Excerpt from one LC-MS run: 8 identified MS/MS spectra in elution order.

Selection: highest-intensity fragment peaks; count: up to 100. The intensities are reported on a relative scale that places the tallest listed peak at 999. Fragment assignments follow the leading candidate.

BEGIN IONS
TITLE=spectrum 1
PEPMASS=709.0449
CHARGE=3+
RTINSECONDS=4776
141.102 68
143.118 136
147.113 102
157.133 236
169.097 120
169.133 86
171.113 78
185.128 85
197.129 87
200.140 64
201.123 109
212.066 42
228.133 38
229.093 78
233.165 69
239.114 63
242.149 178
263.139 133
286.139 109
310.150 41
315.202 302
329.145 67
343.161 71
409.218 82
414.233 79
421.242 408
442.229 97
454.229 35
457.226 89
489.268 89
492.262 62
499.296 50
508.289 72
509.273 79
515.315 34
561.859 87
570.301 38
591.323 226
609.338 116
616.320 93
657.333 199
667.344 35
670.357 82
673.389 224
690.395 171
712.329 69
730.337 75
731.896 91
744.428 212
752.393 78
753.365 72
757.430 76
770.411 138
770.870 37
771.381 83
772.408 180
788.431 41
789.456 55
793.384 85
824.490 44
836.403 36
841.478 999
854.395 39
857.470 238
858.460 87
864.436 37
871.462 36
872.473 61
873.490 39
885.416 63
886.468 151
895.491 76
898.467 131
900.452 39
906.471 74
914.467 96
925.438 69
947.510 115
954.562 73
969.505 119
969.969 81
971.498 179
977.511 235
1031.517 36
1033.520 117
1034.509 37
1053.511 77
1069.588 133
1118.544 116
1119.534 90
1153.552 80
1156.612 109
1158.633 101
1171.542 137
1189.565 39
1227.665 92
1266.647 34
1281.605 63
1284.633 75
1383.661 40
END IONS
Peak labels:
mz,ion
147.113,y1
200.140,y2-H2O
201.123,y2-NH3
315.202,y3
329.145,b4
414.233,a5
421.242,y9++
442.229,b5
515.315,y5
570.301,y12-NH3++
657.333,b8
673.389,y7
744.428,y8
752.393,b9-H2O
770.411,b9
841.478,y9
898.467,b10
954.562,y10
969.505,b11
1069.588,y11
1153.552,b13-H2O
1156.612,y12
1171.542,b13
1227.665,y13
1266.647,b14-H2O
1284.633,b14
Candidates, best first:
1. GDVGLSAGLQASDLPASASLPAK (prob. 99%)
PTMs: none
Share of listed intensity explained: 39%
Cleavages seen: 14 of 22
Neutral mass: 2124.113 Da
Probably mixed in: AIGIDLGTTYSC(cam)VGVFQHGK (3+, m/z 708.36): b2 185.128, b3 242.149, y5 616.320, y7 772.408, y10 1118.544, y11 1281.605

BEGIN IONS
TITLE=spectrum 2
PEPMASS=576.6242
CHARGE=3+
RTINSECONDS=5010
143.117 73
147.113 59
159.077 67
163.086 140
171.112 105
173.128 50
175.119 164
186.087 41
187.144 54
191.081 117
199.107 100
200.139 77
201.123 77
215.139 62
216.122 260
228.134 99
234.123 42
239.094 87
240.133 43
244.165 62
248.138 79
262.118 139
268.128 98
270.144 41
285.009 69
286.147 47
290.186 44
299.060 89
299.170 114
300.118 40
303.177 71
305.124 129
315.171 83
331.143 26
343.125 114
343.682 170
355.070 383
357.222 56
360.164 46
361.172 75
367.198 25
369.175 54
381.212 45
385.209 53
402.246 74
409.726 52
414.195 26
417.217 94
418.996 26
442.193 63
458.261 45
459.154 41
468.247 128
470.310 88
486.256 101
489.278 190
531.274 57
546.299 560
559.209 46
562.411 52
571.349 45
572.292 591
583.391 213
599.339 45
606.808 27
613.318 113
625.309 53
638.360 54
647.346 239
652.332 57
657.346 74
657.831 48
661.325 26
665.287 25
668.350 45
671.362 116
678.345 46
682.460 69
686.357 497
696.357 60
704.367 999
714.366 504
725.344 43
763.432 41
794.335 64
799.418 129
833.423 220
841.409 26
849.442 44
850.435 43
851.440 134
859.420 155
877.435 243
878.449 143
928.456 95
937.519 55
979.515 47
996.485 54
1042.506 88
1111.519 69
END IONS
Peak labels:
mz,ion
159.077,int. GT
171.112,a2
175.119,y1
199.107,b2
200.139,int. VQ-CO
228.134,int. VQ
286.147,y2-NH3
303.177,y2
315.171,y6-H2O++
343.682,y7-H2O++
369.175,b4-H2O
385.209,int. PTSV
402.246,y3
417.217,y8-H2O++
458.261,a5
468.247,b5-H2O
486.256,b5
489.278,y4
546.299,y5
571.349,a6
599.339,b6
613.318,int. PTSVLD
647.346,y6
686.357,y7-H2O
696.357,b7-H2O
704.367,y7
714.366,b7
833.423,y8-H2O
851.440,y8
859.420,b8-H2O
877.435,b8
996.485,y9-H2O
1111.519,y10-H2O
Candidates, best first:
1. TPTSVLDYFGTGSVQR (prob. 99%)
PTMs: none
Share of listed intensity explained: 51%
Cleavages seen: 12 of 15
Neutral mass: 1726.851 Da

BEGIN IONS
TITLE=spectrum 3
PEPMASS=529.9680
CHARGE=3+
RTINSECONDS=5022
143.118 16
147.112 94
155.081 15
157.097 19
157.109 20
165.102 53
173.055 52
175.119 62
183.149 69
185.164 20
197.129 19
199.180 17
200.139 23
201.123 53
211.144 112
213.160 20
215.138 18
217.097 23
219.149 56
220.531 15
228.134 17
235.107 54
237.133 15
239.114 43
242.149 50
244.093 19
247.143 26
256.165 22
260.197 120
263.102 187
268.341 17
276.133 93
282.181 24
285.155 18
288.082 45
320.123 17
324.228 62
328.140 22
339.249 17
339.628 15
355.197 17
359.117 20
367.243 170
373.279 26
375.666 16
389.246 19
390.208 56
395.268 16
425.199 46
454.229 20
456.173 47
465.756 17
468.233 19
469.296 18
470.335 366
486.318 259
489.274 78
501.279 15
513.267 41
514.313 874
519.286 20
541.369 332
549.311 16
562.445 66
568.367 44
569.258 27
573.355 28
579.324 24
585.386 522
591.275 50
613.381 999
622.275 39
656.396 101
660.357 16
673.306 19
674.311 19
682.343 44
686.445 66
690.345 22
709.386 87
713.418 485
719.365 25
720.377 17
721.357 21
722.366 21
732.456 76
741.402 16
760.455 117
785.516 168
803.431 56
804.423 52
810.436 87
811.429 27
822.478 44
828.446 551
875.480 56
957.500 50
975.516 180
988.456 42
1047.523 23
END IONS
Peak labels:
mz,ion
147.112,y1
173.055,int. DG
175.119,b3-H2O++
183.149,int. PI-CO
211.144,int. PI
219.149,int. FV-CO
235.107,int. FD-CO
237.133,b2-NH3
244.093,int. GDA
247.143,int. FV
260.197,y2
263.102,int. FD
282.181,int. APL
288.082,int. DGD
320.123,int. FDG
324.228,int. PLL
339.249,a3
359.117,int. DGDA
367.243,b3
373.279,y3
395.268,int. APLL
470.335,y4
486.318,a4
514.313,b4
541.369,y5
585.386,a5
613.381,b5
656.396,y6
713.418,y7
732.456,a6
760.455,b6
810.436,y8-H2O
811.429,y8-NH3
828.446,y8
875.480,b7
957.500,y9-H2O
975.516,y9
1047.523,b9
Candidates, best first:
1. RPIFVFDGDAPLLK (prob. 99%)
PTMs: none
Share of listed intensity explained: 75%
Cleavages seen: 11 of 13
Neutral mass: 1586.882 Da

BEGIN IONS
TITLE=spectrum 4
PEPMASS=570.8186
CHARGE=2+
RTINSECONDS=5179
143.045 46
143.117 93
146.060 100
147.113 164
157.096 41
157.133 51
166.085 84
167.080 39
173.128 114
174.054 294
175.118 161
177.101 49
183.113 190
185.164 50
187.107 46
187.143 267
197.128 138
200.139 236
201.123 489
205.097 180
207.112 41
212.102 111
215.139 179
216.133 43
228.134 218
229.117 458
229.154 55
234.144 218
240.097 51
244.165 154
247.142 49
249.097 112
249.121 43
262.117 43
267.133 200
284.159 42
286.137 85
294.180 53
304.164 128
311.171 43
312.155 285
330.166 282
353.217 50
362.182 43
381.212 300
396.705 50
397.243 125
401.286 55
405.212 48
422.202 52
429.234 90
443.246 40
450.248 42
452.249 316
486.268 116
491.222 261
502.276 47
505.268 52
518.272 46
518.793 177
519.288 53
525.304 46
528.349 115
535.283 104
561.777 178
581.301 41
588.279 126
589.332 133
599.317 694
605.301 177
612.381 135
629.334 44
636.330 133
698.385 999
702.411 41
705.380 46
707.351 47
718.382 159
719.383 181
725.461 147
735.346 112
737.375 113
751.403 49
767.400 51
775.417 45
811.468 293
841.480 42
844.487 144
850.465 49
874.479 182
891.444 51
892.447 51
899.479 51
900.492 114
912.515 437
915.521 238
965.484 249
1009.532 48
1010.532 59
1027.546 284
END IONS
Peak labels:
mz,ion
147.113,y1
201.123,a2
216.133,y2-H2O
229.117,b2
234.144,y2
312.155,b3-H2O
330.166,b3
381.212,y3
429.234,int. DTLV
443.246,b4
452.249,y4
505.268,y9-H2O++
581.301,y5-H2O
599.317,y5
698.385,y6
811.468,y7
912.515,y8
1009.532,y9-H2O
1010.532,y9-H2O isotope
1027.546,y9
Candidates, best first:
1. LDTLVFAFSK (prob. 99%)
PTMs: none
Share of listed intensity explained: 40%
Cleavages seen: 9 of 9
Neutral mass: 1139.623 Da

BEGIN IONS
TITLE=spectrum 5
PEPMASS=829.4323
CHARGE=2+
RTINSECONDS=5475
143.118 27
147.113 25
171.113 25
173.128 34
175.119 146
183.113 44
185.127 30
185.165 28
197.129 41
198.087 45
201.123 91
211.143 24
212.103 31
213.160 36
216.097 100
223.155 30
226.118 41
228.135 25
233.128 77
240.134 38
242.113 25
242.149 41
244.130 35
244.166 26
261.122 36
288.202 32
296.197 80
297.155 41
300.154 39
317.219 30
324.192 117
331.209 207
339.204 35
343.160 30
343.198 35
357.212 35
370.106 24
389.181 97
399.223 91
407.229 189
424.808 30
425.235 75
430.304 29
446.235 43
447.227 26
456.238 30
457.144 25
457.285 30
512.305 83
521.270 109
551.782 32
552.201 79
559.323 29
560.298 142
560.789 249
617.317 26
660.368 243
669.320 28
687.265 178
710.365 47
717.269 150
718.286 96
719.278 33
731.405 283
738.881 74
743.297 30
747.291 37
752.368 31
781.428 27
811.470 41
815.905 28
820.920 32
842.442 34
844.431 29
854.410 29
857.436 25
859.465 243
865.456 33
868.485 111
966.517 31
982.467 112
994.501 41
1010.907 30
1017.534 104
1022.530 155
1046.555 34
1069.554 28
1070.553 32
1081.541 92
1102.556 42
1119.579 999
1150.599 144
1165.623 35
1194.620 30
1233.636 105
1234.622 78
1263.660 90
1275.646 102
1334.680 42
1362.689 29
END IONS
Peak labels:
mz,ion
173.128,int. VT-CO
175.119,y1
183.113,int. VT-H2O
185.165,int. LV-CO
197.129,a2
198.087,int. TN-H2O
201.123,int. VT
212.103,int. NP
213.160,int. LV
216.097,int. TN
233.128,int. PY-CO
261.122,int. PY
296.197,a3
324.192,b3
331.209,y3
389.181,int. PYQ
407.229,b4-H2O
425.235,b4
446.235,y4
521.270,b5-H2O
551.782,y10-NH3++
559.323,y5
560.298,y10++
617.317,y11++
660.368,y6
731.405,y7
820.920,parent-NH3++
842.442,y8-NH3
859.465,y8
1022.530,y9
1081.541,b10-H2O
1102.556,y10-NH3
1119.579,y10
1194.620,b11-H2O
1233.636,y11
1334.680,y12
Candidates, best first:
1. (pyro)-QLVTNPYQATIDGVR (prob. 99%)
PTMs: cyclisation to pyroglutamate on the N-terminus
Share of listed intensity explained: 56%
Cleavages seen: 11 of 14
Neutral mass: 1656.850 Da

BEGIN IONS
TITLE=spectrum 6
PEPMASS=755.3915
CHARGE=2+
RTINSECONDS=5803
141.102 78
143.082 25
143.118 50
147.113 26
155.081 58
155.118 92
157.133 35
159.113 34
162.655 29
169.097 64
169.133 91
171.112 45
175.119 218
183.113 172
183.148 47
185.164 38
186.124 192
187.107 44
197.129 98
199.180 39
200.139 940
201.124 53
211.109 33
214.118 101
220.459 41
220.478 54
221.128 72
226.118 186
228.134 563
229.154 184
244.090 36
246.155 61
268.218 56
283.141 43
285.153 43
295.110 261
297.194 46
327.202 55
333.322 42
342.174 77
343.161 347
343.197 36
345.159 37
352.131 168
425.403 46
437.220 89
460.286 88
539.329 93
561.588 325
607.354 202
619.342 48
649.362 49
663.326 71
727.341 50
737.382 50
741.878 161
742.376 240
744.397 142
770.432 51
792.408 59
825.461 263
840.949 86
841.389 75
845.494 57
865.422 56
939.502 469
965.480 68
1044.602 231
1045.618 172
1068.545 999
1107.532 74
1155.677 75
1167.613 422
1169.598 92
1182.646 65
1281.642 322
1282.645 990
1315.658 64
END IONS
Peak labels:
mz,ion
175.119,y1
200.139,a2
211.109,b2-NH3
228.134,b2
244.090,int. EN
246.155,y2
343.161,b3
460.286,y4
607.354,y5
825.461,y7
939.502,y8
1068.545,y9
1167.613,y10
1282.645,y11
Candidates, best first:
1. NIN(deam)VENAFFTLAR (prob. 99%)
PTMs: deamidation on N3
Share of listed intensity explained: 50%
Cleavages seen: 9 of 12
Neutral mass: 1508.768 Da

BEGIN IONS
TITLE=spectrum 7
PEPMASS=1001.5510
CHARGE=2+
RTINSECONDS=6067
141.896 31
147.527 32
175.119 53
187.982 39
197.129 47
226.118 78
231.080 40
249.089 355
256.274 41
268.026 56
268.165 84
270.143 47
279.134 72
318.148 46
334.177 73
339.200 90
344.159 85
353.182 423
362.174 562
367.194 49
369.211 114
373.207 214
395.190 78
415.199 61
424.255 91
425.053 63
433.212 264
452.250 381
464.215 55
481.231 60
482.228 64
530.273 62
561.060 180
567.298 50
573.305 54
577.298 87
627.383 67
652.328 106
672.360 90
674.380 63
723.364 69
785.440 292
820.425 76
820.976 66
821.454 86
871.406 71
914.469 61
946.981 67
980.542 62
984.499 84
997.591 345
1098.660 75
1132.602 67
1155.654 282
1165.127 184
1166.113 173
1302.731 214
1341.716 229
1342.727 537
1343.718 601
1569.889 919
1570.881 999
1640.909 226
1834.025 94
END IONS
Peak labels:
mz,ion
226.118,int. APG
231.080,b2-H2O
249.089,b2
268.165,int. PGL
334.177,a3
339.200,int. IAPG
344.159,b3-H2O
362.174,b3
369.211,b4-CH4SO
373.207,y3
415.199,b4-H2O
433.212,b4
530.273,b5
573.305,int. PGLFGT
674.380,y6
785.440,y15++
820.976,y16++
997.591,y9
1098.660,y10
1155.654,y11
1302.731,y12
1569.889,y15
1570.881,y15 isotope
1640.909,y16
Candidates, best first:
1. M(ox)TIAPGLFGTPLLTSLPEK (prob. 99%)
PTMs: oxidation on M1
Share of listed intensity explained: 54%
Cleavages seen: 10 of 18
Neutral mass: 2001.087 Da

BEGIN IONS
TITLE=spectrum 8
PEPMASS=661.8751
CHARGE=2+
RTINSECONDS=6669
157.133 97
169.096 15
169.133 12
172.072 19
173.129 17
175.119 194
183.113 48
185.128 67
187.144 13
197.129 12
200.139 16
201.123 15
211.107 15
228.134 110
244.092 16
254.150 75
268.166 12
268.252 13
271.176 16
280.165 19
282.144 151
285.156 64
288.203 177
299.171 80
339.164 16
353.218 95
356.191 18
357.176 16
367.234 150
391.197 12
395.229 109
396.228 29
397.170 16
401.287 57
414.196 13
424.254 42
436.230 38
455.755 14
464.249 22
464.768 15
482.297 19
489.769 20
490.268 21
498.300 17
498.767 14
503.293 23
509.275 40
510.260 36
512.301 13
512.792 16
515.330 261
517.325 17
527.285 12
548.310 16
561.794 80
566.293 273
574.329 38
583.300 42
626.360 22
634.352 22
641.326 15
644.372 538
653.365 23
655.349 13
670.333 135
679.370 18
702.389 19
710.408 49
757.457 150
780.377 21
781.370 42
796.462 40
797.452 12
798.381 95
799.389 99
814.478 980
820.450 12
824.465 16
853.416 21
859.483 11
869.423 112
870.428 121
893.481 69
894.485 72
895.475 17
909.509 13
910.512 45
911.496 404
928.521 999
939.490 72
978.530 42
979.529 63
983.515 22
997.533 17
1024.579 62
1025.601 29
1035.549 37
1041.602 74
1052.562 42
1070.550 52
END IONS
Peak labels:
mz,ion
157.133,int. AL-CO
172.072,int. NG
175.119,y1
183.113,a2
185.128,int. AL
200.139,int. LN-CO
211.107,b2
228.134,int. LN
244.092,int. EN
254.150,a3
271.176,y2-NH3
282.144,b3
285.156,int. LNG
288.203,y2
299.171,int. ALN
339.164,int. LEN-H2O
356.191,int. ALNG
357.176,int. LEN
367.234,a4
395.229,b4
401.287,y3
414.196,int. NGLE
455.755,y8-H2O++
464.768,y8++
498.300,y4-NH3
509.275,b5
512.301,y9-H2O++
512.792,y9-NH3++
515.330,y4
548.310,y10-NH3++
566.293,b6
626.360,y5-H2O
644.372,y5
653.365,parent-NH3++
757.457,y6
796.462,y7-H2O
797.452,y7-NH3
814.478,y7
910.512,y8-H2O
911.496,y8-NH3
928.521,y8
1024.579,y9-NH3
1035.549,b10
1041.602,y9
Candidates, best first:
1. (pyro)-QVALNGLENILR (prob. 99%)
PTMs: cyclisation to pyroglutamate on the N-terminus
Share of listed intensity explained: 73%
Cleavages seen: 10 of 11
Neutral mass: 1321.736 Da

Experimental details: This sample is of Homo sapiens origin. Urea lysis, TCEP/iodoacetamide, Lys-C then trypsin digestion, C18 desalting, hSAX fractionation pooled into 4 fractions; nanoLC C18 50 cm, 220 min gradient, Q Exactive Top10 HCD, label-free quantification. Sample conditions: strain: NB4; material: cells; medium: RPMI-1640; method: label-free nanoLC-MS/MS, Q Exactive, Top10 HCD. MS/MS fragmentation: HCD.